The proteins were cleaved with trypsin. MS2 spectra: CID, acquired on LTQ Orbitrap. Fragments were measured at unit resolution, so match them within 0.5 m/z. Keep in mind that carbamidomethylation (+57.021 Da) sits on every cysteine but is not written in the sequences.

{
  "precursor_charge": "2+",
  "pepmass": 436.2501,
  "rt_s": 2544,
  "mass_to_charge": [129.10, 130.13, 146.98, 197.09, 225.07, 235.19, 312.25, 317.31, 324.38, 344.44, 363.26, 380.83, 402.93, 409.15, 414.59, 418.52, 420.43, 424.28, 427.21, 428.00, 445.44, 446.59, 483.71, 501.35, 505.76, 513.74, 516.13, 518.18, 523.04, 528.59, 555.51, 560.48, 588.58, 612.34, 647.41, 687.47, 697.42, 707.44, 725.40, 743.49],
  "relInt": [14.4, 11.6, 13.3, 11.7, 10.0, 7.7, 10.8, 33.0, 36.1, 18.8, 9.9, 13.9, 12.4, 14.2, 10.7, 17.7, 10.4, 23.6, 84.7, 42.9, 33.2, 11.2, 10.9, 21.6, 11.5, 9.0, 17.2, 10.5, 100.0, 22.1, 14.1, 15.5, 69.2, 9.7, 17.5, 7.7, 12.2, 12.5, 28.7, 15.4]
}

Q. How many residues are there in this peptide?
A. It has 8 residues.

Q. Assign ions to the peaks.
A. 129.10 is y1-H2O+, 146.98 is y1+, 197.09 is a2+, 225.07 is b2+, 312.25 is b3+, 317.31 is y3+, 324.38 is y6++, 380.83 is y7++, 409.15 is b4-H2O+, 445.44 is y4+, 446.59 is y4+ 13C, 555.51 is b5+, 560.48 is y5+, 612.34 is b6+, 647.41 is y6+, 707.44 is b7-H2O+, 725.40 is b7+, 743.49 is y7-NH3+

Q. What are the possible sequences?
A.
1. [Gln->pyro-Glu]-QLSDKGLK, 99%